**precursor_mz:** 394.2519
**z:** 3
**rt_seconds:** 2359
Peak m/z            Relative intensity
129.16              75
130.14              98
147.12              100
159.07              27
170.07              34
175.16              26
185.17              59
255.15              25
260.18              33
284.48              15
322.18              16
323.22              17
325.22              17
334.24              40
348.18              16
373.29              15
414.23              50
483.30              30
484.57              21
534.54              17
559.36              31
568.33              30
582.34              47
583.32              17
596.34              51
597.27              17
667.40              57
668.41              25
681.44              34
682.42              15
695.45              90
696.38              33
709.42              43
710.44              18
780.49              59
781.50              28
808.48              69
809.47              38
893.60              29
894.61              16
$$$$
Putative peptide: IVDRPNLLIK (firm)
Modified residues: none
Matched intensity: 38%
Cleavages seen: 5 of 9
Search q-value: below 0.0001
Organism: Mycolicibacterium smegmatis
Precursor neutral mass: 1179.734 Da
Assignments: 147.12: y1 +K; 260.18: y2 +I; 373.29: y3 +L; 534.54: y9^2; 695.45: b6; 348.18: b6^2; 808.48: b7 +L; 129.16: y1-H2O; 185.17: a2; 484.57: y8^2 or b4; 696.38: b6+i; 809.47: b7+i

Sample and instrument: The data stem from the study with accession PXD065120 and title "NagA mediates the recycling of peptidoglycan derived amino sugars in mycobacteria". Species: Mycolicibacterium smegmatis. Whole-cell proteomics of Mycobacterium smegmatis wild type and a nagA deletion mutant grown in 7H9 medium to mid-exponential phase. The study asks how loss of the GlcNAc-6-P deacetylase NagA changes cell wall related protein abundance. The sample: material: whole cells; medium: Middlebrook 7H9; time: mid-exponential phase (OD600 0.8); genotype: wild type. Digested with trypsin. The mass spectrometer was Orbitrap Fusion. Fragment m/z values are accurate only to about 0.5.